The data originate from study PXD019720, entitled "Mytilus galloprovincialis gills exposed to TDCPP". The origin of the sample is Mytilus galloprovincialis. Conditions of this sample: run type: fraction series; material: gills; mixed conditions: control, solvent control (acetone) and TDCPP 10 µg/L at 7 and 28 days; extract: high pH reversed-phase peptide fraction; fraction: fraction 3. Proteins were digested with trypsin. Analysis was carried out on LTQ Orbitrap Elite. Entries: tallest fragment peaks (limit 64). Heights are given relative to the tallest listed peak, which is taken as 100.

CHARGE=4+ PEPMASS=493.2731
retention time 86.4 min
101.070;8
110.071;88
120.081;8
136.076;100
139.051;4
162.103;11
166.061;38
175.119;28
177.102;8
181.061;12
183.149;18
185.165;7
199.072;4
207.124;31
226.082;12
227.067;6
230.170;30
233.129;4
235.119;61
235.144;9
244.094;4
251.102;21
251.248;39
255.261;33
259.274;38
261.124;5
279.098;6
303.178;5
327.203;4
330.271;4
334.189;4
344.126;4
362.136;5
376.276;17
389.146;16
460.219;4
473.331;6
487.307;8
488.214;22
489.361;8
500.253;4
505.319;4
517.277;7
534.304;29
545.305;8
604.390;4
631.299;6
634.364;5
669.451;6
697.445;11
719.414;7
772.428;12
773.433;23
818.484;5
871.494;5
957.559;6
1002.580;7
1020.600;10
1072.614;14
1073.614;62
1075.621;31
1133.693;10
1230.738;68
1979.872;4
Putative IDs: {"QDYVPHPIEK[+229.1629]PYVR": 0.90}
Elemental formula: C89[13C]4H141N22[15N]O24 | Theoretical neutral mass: 1969.0624 Da | Mass error: +0.4 ppm | Backbone bonds with an ion: 6 of 13 | From protein: Uncharacterized protein (MGAL_10B032242, A0A8B6H2U4) | Protein's organism: Mytilus galloprovincialis | Order taken from the database: Q1-D2, Y3-H6, E9-K10, P11-V13
Fragment ions:
101.070;8 "a1"
110.071;88 "H immonium"
120.081;8 "unassigned"
136.076;100 "Y immonium"
139.051;4 "unassigned"
162.103;11 "unassigned"
166.061;38 "unassigned"
175.119;28 "y1"
177.102;8 "unassigned"
181.061;12 "unassigned"
183.149;18 "unassigned"
185.165;7 "unassigned"
199.072;4 "unassigned"
207.124;31 "unassigned"
226.082;12 "b2-H2O"
227.067;6 "b2-NH3"
230.170;30 "cleaved tag"
233.129;4 "unassigned"
235.119;61 "unassigned"
235.144;9 "unassigned"
244.094;4 "b2"
251.102;21 "unassigned"
251.248;39 "unassigned"
255.261;33 "unassigned"
259.274;38 "unassigned"
261.124;5 "unassigned"
279.098;6 "unassigned"
303.178;5 "unassigned"
327.203;4 "unassigned"
330.271;4 "unassigned"
334.189;4 "internal VPH"
344.126;4 "unassigned"
362.136;5 "unassigned"
376.276;17 "unassigned"
389.146;16 "b3-H2O"
460.219;4 "unassigned"
473.331;6 "unassigned"
487.307;8 "unassigned"
488.214;22 "b4-H2O"
489.361;8 "unassigned"
500.253;4 "unassigned"
505.319;4 "unassigned"
517.277;7 "y4-NH3"
534.304;29 "y4"
545.305;8 "unassigned"
604.390;4 "unassigned"
631.299;6 "unassigned"
634.364;5 "unassigned"
669.451;6 "unassigned"
697.445;11 "internal PIEK[+229.1629]"
719.414;7 "unassigned"
772.428;12 "unassigned"
773.433;23 "unassigned"
818.484;5 "unassigned"
871.494;5 "unassigned"
957.559;6 "internal PIEK[+229.1629]PY"
1002.580;7 "y6-H2O"
1020.600;10 "y6"
1072.614;14 "unassigned"
1073.614;62 "unassigned"
1075.621;31 "unassigned"
1133.693;10 "y7"
1230.738;68 "y8"
1979.872;4 "unassigned"